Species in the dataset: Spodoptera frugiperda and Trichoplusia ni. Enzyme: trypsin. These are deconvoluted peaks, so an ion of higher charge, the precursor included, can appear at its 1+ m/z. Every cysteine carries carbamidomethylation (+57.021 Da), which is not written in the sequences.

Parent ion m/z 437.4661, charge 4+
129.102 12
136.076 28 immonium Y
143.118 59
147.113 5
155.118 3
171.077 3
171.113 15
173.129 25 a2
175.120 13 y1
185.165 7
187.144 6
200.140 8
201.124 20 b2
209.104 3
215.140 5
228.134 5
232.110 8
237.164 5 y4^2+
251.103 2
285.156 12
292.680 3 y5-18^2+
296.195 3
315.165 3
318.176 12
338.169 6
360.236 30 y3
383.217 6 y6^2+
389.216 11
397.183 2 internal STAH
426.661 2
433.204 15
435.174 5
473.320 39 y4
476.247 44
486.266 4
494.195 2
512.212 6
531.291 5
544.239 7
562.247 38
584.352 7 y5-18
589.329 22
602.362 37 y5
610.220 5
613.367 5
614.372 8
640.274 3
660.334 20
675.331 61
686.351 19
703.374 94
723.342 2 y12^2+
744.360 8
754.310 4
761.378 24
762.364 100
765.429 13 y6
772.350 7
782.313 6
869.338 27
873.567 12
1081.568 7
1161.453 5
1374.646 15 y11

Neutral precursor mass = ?
M = (m/z − 1.00728) × 4 = 1745.835 Da.

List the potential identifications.
ISTAHDQNDYEIGKR (secure)

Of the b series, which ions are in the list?
b2.

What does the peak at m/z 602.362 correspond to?
At m/z 602.362: y5, corresponding to the last 5 residues (EIGKR), charge 1+.

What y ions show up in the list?
y1, y3, y4, y5, y6, y11 and y12.

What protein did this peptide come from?
Valine--tRNA ligase (LOC113491923, A0A7E5V9I1, Trichoplusia ni), residues 377 to 391.